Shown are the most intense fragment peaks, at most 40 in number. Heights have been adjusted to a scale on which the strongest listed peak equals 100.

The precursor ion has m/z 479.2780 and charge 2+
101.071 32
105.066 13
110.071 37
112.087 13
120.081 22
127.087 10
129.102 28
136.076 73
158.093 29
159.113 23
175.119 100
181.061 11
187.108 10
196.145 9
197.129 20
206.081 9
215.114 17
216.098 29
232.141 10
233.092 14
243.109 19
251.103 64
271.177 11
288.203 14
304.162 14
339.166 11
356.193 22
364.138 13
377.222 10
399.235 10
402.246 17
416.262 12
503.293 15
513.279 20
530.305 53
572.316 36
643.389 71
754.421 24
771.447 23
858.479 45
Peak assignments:
101.071 → imm(Q)
112.087 → imm(R-NH3)
158.093 → y1-NH3
159.113 → a2
175.119 → y1
187.108 → b2
215.114 → NQ-CO internal
216.098 → SQ internal
243.109 → NQ internal
271.177 → y2-NH3
288.203 → y2
356.193 → QLN internal
399.235 → y3-NH3
416.262 → y3
513.279 → y4-NH3
530.305 → y4
643.389 → y5
754.421 → y6-NH3
771.447 → y6
858.479 → y7
Proposed peptides:
* VSQLNQIR	very high, 99%
PTMs: none; Calculated monoisotopic mass: 956.5403 Da; Mass error: +1.2 ppm; Bonds covered: 7 of 7; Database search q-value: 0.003; Organism: Scylla paramamosain

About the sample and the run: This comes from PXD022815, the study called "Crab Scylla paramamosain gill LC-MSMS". Sample: Scylla paramamosain. Label-free proteomics of mud crab gills to study responses to low (5 ppt) and high (33 ppt) salinity compared with 25 ppt control, after 6 hours and 10 days of exposure. Three individuals per group were sampled. Protein digestion was performed with trypsin. The mass spectrometer used was Orbitrap Fusion Lumos, with HCD as the fragmentation method.